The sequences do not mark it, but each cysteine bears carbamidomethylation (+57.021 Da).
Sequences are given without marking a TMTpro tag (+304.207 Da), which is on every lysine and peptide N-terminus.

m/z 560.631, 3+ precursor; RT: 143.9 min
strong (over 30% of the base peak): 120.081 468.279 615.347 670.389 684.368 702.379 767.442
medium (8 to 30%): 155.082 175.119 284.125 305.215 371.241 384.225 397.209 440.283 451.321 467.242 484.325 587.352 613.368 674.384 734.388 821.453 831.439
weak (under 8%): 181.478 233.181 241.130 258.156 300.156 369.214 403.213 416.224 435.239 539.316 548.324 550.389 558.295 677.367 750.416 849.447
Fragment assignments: 175.12 y1, 435.24 y3, 548.32 y4, 677.37 y5, 734.39 y6, 831.44 y7, 416.22 y7²⁺, 468.28 b1, 615.35 b2, 702.38 b3, 849.45 b4, 258.16 y2-CH4SO, 371.24 y3-CH4SO, 484.33 y4-CH4SO, 613.37 y5-CH4SO, 670.39 y6-CH4SO, 767.44 y7-CH4SO, 384.23 y7-CH4SO²⁺, 684.37 b3-H2O, 440.28 a1, 587.35 a2, 674.38 a3, 821.45 a4, 155.08 int(PG), 284.13 int(PGE), 300.16 int(GEL), 397.21 int(PGEL), 120.08 immonium F, 305.22 cleaved tag
Interpretation: YFSFPGELLM[Oxidation]R
Conf.: almost certain
Competing matches: -
Modifications: oxidation on M10
Formula: C73[13C]7H119N15[15N]2O20S
Intensity explained: 91%

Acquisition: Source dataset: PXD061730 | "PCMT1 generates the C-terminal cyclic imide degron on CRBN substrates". Species in the dataset: Homo sapiens and Mus musculus. Recorded for this sample: run type: fraction series; material: hippocampus; tmt channels: wild type and Crbn knockout mice (4 each); fraction: 10. Proteins were proteolysed with trypsin. Peptides were fragmented with HCD and the spectra were recorded on Orbitrap Eclipse.